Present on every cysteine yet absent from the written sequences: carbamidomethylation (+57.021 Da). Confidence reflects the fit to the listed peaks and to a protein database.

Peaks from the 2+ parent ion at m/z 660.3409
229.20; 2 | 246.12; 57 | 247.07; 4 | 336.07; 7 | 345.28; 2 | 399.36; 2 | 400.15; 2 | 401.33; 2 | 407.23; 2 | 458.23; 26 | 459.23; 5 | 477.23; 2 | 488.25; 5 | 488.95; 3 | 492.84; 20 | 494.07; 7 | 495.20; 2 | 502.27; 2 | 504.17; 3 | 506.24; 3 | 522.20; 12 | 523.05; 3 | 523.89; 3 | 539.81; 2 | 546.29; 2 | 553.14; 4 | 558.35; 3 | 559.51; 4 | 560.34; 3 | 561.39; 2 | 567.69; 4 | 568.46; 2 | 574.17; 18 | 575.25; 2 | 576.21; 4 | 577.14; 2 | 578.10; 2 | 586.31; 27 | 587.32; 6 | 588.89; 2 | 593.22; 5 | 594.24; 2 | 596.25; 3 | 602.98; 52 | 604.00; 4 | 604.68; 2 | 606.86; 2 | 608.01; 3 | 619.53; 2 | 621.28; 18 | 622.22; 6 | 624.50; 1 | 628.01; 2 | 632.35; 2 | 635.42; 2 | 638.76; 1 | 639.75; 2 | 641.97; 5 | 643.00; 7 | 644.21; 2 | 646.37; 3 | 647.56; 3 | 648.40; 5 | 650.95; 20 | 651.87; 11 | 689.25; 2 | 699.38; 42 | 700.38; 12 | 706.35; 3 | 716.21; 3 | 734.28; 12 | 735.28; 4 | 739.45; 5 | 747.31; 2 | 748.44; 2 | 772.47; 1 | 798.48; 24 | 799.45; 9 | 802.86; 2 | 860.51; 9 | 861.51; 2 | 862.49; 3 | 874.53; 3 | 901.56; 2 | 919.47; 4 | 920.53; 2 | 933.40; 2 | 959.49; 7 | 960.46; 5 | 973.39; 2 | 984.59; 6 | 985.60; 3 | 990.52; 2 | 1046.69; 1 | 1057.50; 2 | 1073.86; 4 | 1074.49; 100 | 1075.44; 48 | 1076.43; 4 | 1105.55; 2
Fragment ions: 229.20 -> y2-NH3+, 246.12 -> y2+, 336.07 -> b3+, 458.23 -> y4+, 459.23 -> y4+ isotope, 492.84 -> y8++, 504.17 -> b4-H2O+, 522.20 -> b4+, 523.05 -> b4+ isotope, 574.17 -> y9++, 586.31 -> y5+, 587.32 -> y5+ isotope, 593.22 -> a5+, 602.98 -> y10++, 621.28 -> b5+, 622.22 -> b5+ isotope, 699.38 -> y6+, 700.38 -> y6+ isotope, 706.35 -> a6+, 734.28 -> b6+, 735.28 -> b6+ isotope, 798.48 -> y7+, 799.45 -> y7+ isotope, 862.49 -> b7+, 959.49 -> b8+, 960.46 -> b8+ isotope, 984.59 -> y8+, 985.60 -> y8+ isotope, 1074.49 -> b9+, 1075.44 -> b9+ isotope
Best hit: DGYWVLKPDAR [99%]
PTMs: none; Molecular formula: C61H90N16O17; Error: +0.2 ppm; Explained intensity: 71%; Bonds covered: 9 of 10; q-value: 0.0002; Organism: Ceratopteris richardii; Neutral mass: 1318.667 Da

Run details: This sample is of Ceratopteris richardii origin. Experimental condition: run type: fraction series; material: frond extract; extract: native extract, size exclusion chromatography. The sample was digested using trypsin. Analysis was carried out on Orbitrap Fusion. The fragment scans are low resolution (about ±0.5 m/z).